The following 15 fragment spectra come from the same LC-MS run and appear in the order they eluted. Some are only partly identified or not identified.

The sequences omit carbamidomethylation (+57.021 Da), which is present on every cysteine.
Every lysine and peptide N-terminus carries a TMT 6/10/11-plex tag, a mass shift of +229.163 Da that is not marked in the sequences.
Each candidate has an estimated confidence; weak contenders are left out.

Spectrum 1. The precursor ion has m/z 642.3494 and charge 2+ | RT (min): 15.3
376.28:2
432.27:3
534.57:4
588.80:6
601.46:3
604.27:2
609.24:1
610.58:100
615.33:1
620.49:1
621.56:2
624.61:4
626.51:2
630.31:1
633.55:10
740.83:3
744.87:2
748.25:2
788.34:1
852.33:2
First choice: SDTVM(ox)EK, 35%
Measured neutral mass: 1282.684 Da
Interpreted peaks: 633.55 [parent-H2O++]; 432.27 [b2+]; 604.27 [a4+]

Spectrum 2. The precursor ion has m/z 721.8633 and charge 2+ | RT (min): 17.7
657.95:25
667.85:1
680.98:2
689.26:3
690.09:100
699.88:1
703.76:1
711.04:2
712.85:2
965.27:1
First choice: M(ox)TPSSM(ox)LTTGR, 60%
Measured neutral mass: 1441.712 Da
Interpreted peaks: no assignments

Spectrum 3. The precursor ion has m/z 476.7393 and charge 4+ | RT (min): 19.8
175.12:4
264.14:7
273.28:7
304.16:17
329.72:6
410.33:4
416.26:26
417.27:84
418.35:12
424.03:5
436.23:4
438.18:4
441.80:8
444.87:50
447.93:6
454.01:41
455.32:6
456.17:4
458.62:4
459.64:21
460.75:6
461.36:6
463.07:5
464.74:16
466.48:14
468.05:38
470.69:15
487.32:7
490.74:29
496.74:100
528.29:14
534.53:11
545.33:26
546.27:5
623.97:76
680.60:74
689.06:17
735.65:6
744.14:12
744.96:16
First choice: unknown
Measured neutral mass: 1902.928 Da

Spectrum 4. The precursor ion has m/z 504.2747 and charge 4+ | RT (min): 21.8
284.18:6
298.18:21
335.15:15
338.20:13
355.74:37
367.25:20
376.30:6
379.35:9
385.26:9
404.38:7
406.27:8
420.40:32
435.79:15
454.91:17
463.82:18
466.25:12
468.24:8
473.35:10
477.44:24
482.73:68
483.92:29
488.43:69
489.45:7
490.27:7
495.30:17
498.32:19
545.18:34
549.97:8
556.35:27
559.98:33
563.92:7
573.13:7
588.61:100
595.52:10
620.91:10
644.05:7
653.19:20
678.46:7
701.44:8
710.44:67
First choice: HVEDESAM(ox)LQRPK, 99%
Modifications: oxidation on M8 | Cleavages seen: 9 of 12 | Source protein: Protein arginine N-methyltransferase 9 (PRMT9, Q6P2P2) | Measured neutral mass: 2013.070 Da
Interpreted peaks: 588.61 [y8++]; 710.44 [b4+ or y10++]; 355.74 [b4++]; 545.18 [y7++]; 420.40 [b5++]; 298.18 [b3++]; 367.25 [b1+]; 653.19 [y9++]; 463.82 [b6++]; 454.91 [b6-H2O++]; 435.79 [y9+++ or y5++]; 466.25 [b2+]; 473.35 [y2+]; 595.52 [b3+]; 379.35 [y4++]; 644.05 [y9-H2O++]; 490.27 [b7-H2O++]; 563.92 [b8-H2O++]; 376.30 [y1+]

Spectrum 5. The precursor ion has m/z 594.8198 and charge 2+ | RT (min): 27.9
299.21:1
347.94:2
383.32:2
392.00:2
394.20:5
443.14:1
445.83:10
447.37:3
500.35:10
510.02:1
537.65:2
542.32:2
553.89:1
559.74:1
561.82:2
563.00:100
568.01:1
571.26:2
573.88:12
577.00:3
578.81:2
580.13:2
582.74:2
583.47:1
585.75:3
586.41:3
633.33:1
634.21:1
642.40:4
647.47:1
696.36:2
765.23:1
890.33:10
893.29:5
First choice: none found
Measured neutral mass: 1187.625 Da

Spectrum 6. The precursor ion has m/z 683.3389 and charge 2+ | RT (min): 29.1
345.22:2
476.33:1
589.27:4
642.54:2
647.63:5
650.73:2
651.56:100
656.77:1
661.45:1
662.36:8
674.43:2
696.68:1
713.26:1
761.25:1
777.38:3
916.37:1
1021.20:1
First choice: DMIPTEM(ox)QR, 90%
Modifications: oxidation on M7 | Cleavages seen: 1 of 8 | Source protein: Rho guanine nucleotide exchange factor 1 (ARHGEF1, Q92888) | Measured neutral mass: 1364.663 Da
Interpreted peaks: 662.36 [y5-H2O+]; 589.27 [b3+]; 777.38 [y6+]; 674.43 [parent-H2O++]

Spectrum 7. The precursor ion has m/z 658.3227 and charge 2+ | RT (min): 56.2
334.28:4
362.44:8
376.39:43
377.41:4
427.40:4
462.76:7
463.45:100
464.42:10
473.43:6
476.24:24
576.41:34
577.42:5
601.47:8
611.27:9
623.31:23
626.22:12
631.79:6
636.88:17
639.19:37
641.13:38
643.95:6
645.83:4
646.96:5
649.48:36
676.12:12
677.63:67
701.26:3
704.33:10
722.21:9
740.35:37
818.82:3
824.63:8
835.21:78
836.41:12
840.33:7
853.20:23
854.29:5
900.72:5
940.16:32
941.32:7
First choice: no peptide assigned
Measured neutral mass: 1314.631 Da

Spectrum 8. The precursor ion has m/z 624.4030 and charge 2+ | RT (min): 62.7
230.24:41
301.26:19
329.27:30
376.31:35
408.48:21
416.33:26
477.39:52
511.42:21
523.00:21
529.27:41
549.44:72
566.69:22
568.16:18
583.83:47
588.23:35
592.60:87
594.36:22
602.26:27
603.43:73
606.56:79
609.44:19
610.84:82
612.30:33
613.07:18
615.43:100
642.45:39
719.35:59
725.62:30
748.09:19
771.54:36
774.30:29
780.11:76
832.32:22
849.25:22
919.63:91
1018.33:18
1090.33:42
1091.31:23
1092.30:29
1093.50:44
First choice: VSIIETK, 99%
Modifications: only the fixed ones | Cleavages seen: 6 of 6 | Source protein: Sentrin-specific protease 2 (SENP2, Q9HC62) | Measured neutral mass: 1246.791 Da
Interpreted peaks: 615.43 [parent-H2O++]; 919.63 [y6+]; 606.56 [y3+]; 719.35 [y4+]; 477.39 [y2+]; 529.27 [b3+]; 642.45 [b4+]; 771.54 [b5+]; 376.31 [y1+]; 329.27 [b1+]; 416.33 [b2+]; 511.42 [b3-H2O+]; 301.26 [a1+]

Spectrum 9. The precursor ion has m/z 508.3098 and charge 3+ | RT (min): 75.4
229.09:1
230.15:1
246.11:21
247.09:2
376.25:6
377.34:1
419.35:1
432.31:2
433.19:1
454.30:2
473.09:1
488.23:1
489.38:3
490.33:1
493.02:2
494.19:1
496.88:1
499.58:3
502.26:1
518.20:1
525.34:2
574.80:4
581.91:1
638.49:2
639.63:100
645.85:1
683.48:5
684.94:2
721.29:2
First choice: KLYWLDAR, 95%
Modifications: only the fixed ones | Cleavages seen: 1 of 7 | Source protein: Low-density lipoprotein receptor-related protein 2 (LRP2, P98164) | Measured neutral mass: 1521.908 Da
Interpreted peaks: 639.63 [b6++]; 246.11 [y2+]; 683.48 [b2-NH3+]

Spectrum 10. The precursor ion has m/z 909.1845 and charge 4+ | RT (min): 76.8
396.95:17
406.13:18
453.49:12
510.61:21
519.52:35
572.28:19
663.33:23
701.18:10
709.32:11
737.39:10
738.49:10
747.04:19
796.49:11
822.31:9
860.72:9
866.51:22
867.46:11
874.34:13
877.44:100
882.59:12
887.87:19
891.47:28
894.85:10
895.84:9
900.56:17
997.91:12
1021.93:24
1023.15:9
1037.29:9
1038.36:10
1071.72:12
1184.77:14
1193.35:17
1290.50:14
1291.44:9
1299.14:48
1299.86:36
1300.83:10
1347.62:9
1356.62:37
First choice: SLAAHTLNPDQDVSQWTTADNDEGHGNNQLR, 90%
Modifications: only the fixed ones | Cleavages seen: 8 of 30 | Source protein: Serine/threonine-protein kinase SMG1 (SMG1, Q96Q15) | Measured neutral mass: 3632.709 Da
Interpreted peaks: 877.44 [y8-H2O+]; 1299.14 [y23++]; 519.52 [b8++]; 1021.93 [y18++]; 866.51 [y23+++]; 747.04 [b12++]; 572.28 [b4+]; 406.13 [b6++]; 1193.35 [y21++]; 1071.72 [y19++]; 796.49 [b13++]; 709.32 [b5+]; 701.18 [y6+]

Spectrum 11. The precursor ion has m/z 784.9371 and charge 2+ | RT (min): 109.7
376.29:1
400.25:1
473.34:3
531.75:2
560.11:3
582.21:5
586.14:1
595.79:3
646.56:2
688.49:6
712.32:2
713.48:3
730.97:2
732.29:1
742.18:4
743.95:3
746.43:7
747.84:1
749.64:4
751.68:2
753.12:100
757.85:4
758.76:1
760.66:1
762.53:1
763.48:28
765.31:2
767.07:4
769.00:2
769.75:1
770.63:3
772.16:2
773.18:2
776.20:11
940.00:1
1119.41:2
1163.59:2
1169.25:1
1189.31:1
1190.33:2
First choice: AVTQLGSM(ox)LFTR, 90%
Modifications: oxidation on M8 | Cleavages seen: 0 of 11 | Source protein: O-phosphoseryl-tRNA(Sec) selenium transferase (SEPSECS, Q9HD40) | Measured neutral mass: 1567.860 Da
Interpreted peaks: 776.20 [parent-H2O++]; 473.34 [a3+]

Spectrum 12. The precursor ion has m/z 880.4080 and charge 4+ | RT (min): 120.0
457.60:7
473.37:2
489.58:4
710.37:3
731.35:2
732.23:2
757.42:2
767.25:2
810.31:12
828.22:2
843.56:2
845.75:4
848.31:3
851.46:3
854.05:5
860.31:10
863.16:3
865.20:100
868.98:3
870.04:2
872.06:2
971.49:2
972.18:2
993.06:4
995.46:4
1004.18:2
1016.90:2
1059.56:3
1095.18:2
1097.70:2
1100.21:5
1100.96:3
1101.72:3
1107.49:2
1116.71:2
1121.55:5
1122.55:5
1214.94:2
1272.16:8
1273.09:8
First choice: no reliable match
Measured neutral mass: 3517.603 Da

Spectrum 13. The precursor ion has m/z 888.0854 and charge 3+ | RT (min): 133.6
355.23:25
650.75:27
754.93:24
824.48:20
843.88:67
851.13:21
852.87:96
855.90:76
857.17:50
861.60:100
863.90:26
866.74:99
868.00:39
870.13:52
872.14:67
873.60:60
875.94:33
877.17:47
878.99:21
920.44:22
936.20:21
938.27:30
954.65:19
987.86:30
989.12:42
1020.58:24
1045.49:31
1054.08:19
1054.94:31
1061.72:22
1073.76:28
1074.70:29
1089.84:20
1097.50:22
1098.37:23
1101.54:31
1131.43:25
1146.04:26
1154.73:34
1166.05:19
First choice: unassigned
Measured neutral mass: 2661.234 Da

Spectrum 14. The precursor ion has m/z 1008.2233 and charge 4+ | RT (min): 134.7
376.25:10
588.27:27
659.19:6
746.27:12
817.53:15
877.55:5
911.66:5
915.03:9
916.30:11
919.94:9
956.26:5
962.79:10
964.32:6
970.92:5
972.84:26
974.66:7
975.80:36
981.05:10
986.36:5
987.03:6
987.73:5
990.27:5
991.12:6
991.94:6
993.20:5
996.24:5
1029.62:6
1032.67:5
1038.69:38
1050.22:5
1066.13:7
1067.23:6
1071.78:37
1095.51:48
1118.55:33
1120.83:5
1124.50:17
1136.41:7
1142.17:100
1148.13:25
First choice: DNDFSYRPNM(ox)ICNFLHENEDEEVVASAPDK, 90%
Modifications: oxidation on M10 | Cleavages seen: 8 of 29 | Source protein: General transcription factor 3C polypeptide 6 (GTF3C6, Q969F1) | Measured neutral mass: 4028.864 Da
Interpreted peaks: 1095.51 [b25+++]; 1038.69 [b23+++]; 1071.78 [b24+++]; 588.27 [y3+]; 1148.13 [b27+++]; 1124.50 [b26+++]; 817.53 [y6+]; 746.27 [y5+]; 916.30 [y7+]; 376.25 [y1+]; 919.94 [b20+++]; 1136.41 [y18++]; 659.19 [y4+]

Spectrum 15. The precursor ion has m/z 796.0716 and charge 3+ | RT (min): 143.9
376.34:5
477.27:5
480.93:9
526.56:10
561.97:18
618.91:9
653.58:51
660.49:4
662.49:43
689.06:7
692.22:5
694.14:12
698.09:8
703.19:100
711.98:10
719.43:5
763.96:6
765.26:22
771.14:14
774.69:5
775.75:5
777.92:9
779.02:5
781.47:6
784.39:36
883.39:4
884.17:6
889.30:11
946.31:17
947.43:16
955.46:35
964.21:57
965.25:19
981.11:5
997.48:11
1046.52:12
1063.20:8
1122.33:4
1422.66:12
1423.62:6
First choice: unidentified
Measured neutral mass: 2385.193 Da

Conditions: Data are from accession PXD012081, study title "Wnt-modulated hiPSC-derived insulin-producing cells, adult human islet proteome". Biological source: Homo sapiens. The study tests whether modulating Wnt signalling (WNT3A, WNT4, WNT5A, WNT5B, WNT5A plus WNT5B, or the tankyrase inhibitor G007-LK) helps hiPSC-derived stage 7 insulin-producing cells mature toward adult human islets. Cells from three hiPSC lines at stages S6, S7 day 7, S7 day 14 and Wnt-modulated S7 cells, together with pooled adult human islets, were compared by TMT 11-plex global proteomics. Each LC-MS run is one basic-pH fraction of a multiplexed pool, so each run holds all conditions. Enzymatic digestion was performed using trypsin. Spectra were acquired by CID fragmentation; the instrument was Orbitrap Fusion. Fragment m/z values are accurate only to about 0.5.